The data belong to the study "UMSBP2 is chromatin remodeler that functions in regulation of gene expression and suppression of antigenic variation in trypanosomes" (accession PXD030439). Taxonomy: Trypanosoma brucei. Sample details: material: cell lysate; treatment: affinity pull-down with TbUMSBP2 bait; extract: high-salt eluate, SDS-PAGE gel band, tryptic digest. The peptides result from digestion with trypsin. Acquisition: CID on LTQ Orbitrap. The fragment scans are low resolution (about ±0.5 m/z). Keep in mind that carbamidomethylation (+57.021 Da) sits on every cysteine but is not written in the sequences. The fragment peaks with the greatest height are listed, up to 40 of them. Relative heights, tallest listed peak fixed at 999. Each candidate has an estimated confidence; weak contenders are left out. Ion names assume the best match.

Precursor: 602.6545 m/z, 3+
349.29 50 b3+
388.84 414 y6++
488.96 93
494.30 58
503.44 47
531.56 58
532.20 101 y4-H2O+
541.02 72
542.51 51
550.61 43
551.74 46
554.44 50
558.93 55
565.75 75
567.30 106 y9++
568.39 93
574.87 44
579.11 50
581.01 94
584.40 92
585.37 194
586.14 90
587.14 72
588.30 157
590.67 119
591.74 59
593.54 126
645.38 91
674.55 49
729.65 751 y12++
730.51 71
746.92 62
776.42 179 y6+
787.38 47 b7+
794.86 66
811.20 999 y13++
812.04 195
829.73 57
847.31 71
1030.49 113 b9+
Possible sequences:
- GKYPEVLQDPEFQKK [confident, 99%]
PTMs: none | Chemical formula: C83H128N20O25 | Theoretical neutral mass: 1804.9359 Da | Mass error: +3.2 ppm | Bond coverage: 5 of 14 | Neutral mass: 1804.942 Da